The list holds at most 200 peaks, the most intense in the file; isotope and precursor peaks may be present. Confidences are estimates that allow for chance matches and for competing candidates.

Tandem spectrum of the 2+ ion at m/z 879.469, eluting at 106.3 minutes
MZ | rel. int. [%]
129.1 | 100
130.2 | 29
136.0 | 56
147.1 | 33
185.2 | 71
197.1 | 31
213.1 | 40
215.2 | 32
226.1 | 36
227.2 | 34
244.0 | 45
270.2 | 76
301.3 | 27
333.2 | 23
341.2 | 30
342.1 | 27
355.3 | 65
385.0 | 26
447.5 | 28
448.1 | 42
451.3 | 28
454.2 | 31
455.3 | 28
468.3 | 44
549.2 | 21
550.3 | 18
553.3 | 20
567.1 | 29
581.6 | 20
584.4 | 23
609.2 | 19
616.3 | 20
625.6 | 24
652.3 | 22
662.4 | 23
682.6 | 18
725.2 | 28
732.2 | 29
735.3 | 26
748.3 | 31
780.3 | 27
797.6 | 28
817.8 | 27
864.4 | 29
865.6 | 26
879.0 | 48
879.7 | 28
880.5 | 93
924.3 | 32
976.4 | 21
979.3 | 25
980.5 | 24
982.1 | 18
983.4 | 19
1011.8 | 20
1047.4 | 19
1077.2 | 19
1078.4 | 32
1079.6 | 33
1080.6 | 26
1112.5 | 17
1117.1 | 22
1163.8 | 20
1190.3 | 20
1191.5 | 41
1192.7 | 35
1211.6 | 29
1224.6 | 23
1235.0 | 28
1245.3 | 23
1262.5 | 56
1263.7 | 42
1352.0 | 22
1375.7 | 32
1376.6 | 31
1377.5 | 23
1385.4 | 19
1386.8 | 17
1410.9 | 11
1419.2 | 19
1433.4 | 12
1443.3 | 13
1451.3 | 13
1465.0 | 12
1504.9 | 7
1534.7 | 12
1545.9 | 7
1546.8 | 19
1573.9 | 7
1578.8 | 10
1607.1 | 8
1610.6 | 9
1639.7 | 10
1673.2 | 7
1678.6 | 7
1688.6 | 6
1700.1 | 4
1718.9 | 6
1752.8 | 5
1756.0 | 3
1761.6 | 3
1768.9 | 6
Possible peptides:
- VLGILALVDEGETDWK	99%
Mods: none | Chemical formula: C80H128N18O26 | Calculated monoisotopic mass: 1756.9247 Da | Observed mass: 1756.923 Da
Fragment annotation:
mz,ion
129.1,y1-H2O
147.1,y1
185.2,a2
213.1,b2
270.2,b3
333.2,y2
448.1,y3
468.3,a5
549.2,y4
662.4,b7-H2O
735.3,y6
864.4,y7
979.3,y8
1078.4,y9
1080.6,b11
1191.5,y10
1192.7,y10 M+1
1262.5,y11
1263.7,y11 M+1
1375.7,y12
1376.6,y12 M+1
1545.9,y14

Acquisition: Source organism: Xenopus laevis. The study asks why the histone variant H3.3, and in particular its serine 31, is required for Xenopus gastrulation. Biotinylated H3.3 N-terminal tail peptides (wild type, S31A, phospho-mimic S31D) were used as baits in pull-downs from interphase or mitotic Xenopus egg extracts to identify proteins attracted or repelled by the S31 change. Recorded for this sample: material: egg extract; extract: biotinylated H3.3 N-terminal tail peptide pull-down, streptavidin beads. Digestion of the proteins employed trypsin. These are HCD spectra acquired on Orbitrap Fusion. The fragment scans are low resolution (about ±0.5 m/z).